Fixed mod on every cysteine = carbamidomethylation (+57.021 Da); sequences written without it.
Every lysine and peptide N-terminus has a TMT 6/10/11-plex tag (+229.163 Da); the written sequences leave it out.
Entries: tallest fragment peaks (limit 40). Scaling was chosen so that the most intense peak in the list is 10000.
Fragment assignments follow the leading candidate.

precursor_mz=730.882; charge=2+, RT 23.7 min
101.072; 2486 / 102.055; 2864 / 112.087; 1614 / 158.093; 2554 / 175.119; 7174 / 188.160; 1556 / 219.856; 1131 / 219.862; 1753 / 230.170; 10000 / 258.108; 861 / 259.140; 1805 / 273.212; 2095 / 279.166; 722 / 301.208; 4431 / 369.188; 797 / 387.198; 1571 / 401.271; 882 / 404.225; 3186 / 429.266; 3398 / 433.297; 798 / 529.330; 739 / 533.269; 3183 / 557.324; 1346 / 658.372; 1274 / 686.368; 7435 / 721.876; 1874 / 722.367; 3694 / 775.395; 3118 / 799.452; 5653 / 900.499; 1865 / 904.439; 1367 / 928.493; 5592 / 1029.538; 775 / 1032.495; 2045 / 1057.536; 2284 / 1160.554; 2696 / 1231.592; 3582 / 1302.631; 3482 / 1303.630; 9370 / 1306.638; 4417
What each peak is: 175.12 -> y1; 404.23 -> y3; 533.27 -> y4; 775.40 -> y6; 904.44 -> y7; 1032.50 -> y8; 1160.55 -> y9; 301.21 -> b1; 429.27 -> b2; 557.32 -> b3; 686.37 -> b4; 799.45 -> b5; 928.49 -> b6; 1057.54 -> b7; 158.09 -> y1-NH3; 259.14 -> y2-NH3; 387.20 -> y3-NH3; 273.21 -> a1; 401.27 -> a2; 529.33 -> a3; 658.37 -> a4; 900.50 -> a6; 1029.54 -> a7; 721.88 -> p-H2O++; 722.37 -> p-NH3++; 258.11 -> int. QE; 101.07 -> Q immonium; 102.06 -> E immonium; 112.09 -> R-NH3 immonium; 230.17 -> intact tag
Candidate sequences:
1. AQQELEEQTR | very high
Monoisotopic mass: 1459.7470 Da
Bonds covered: 8 of 9

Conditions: The sample derives from Homo sapiens. Proteins were proteolysed with trypsin. Fragmentation type: HCD.